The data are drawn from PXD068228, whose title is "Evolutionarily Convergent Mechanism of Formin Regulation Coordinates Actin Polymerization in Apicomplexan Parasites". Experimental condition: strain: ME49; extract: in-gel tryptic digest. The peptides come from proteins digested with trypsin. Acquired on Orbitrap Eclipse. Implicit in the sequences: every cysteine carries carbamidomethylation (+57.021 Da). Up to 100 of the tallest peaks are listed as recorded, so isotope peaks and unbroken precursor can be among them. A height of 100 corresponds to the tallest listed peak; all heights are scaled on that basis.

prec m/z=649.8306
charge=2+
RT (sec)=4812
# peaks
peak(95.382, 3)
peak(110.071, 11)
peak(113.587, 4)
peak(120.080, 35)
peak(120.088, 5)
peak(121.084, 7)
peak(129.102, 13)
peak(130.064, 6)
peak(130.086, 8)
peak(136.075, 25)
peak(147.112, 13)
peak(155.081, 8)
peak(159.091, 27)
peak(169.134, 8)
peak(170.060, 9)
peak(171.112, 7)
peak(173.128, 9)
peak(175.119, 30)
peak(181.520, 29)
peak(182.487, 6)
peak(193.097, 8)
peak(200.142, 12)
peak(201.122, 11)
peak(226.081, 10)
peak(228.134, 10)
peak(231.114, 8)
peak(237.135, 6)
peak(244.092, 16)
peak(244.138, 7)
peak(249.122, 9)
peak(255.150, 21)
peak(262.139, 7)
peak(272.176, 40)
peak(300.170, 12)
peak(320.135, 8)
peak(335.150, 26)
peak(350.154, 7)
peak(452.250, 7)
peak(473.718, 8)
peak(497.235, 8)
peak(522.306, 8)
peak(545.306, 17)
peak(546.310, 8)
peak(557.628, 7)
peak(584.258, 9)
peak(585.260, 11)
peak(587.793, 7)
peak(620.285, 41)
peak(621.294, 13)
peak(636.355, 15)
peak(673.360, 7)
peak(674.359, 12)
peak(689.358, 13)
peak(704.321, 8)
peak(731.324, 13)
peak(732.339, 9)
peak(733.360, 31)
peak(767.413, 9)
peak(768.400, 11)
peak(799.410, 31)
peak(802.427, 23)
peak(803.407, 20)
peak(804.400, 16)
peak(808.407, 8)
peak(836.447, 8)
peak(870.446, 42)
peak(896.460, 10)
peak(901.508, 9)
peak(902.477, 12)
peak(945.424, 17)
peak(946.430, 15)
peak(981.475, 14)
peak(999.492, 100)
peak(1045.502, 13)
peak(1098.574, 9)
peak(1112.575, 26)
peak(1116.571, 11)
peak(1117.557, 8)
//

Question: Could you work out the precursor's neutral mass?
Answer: Evaluating 2 × (m/z − 1.00728) gives 1297.647 Da.

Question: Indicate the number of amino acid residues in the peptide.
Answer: A total of 10 residues.

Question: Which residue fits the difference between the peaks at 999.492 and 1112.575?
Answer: The spacing comes out at 113.083. That corresponds to leucine or isoleucine (L/I), residue mass 113.084.

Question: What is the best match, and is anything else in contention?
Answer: WLEAYNAYLR
Confidence in the match: firm

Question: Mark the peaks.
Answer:
136.08: Imm-Y
159.09: Imm-W
175.12: y1
272.18: a2
300.17: b2
522.31: y4
636.36: y5
799.41: y6
870.45: y7
981.48: y8-H2O
999.49: y8
1112.58: y9

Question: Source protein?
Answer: Rhoptry neck protein 2 (RON2, B6KV60), residues 954 to 963.